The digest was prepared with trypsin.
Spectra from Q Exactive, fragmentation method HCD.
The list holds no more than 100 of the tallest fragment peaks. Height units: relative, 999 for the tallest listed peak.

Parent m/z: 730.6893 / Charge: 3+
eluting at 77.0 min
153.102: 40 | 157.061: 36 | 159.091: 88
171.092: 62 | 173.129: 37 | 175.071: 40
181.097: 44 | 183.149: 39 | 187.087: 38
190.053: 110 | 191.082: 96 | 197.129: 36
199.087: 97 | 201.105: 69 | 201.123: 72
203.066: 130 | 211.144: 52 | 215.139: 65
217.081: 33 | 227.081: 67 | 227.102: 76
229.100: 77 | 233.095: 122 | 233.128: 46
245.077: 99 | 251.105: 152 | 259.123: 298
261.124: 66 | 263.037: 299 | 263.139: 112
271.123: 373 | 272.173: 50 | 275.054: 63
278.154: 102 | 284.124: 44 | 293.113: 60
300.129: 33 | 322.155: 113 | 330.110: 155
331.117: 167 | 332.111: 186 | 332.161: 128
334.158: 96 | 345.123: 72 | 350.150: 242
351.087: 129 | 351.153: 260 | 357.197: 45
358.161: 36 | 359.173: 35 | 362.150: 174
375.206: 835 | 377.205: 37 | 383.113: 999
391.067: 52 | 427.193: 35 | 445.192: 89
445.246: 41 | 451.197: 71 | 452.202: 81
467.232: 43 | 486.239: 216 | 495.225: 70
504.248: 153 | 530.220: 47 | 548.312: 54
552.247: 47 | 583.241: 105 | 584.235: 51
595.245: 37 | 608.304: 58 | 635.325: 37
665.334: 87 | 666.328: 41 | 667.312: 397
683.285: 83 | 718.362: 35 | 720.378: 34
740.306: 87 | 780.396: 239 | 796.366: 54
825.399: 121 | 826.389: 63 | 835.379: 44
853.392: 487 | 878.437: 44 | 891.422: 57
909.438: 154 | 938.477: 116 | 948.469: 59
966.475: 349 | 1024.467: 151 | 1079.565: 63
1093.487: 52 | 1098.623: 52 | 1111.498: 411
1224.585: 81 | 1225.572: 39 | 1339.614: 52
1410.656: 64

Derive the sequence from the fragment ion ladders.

The precursor m/z of 730.6893 at charge 3+ translates to a neutral mass of 2189.046 Da.

y series, C-terminal residue first, counted from water plus a proton (19.018):
y2 278.154: +259.136 = possibly K + M
y3 375.206: +97.052 = P
y4 504.248: +129.042 = E
y5 667.312: +163.064 = Y
y6 780.396: +113.084 = L/I
y7 909.438: +129.042 = E
y8 1024.467: +115.029 = D
y9 1111.498: +87.031 = S
y10 1224.585: +113.087 = L/I
MH+ exceeds the last y ion by 965.47, corresponding to a gap of unknown composition

The b ions, taken from the N-terminus, build up from a proton (1.007):
b2 211.144: +210.137 = possibly L/I + P
b4 445.246: +234.102 = possibly A + Y, or F + S, or H + P
b5 608.304: +163.058 = Y
b6 665.334: +57.030 = G
b7 796.366: +131.032 = M
b8 853.392: +57.026 = G
b9 966.475: +113.083 = L/I
b10 1079.565: +113.090 = L/I
b(n) 1410.656: +331.091 = a gap of unknown composition

These singly charged ions give only part of the sequence: {210.137}{234.102}YGMGLLSDELYEP{259.136}. Leu and Ile weigh the same, so both are written L.

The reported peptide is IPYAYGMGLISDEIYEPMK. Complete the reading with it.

210.137 = IP (calculated 210.137)
234.102 = YA (calculated 234.100)
259.136 = MK (calculated 259.135)
Total: 2189.042 Da calculated, 2189.046 Da from the precursor.

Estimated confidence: very strong
Annotated peaks:
- 183.149: a2
- 211.144: b2
- 261.124: y2-NH3
- 278.154: y2
- 332.111: SDE internal
- 332.161: PYA internal
- 334.158: y5^2
- 357.197: y3-H2O
- 358.161: DEI internal
- 359.173: GMGL internal
- 375.206: y3
- 445.192: ISDE internal
- 445.246: b4
- 486.239: y4-H2O
- 495.225: PYAY internal
- 504.248: y4
- 552.247: PYAYG internal
- 608.304: b5
- 665.334: b6
- 667.312: y5
- 683.285: PYAYGM internal
- 780.396: y6
- 796.366: b7
- 825.399: a8
- 835.379: b8-H2O
- 853.392: b8
- 891.422: y7-H2O
- 909.438: y7
- 938.477: a9
- 948.469: b9-H2O
- 966.475: b9
- 1024.467: y8
- 1079.565: b10
- 1093.487: y9-H2O
- 1111.498: y9
- 1224.585: y10
- 1410.656: b13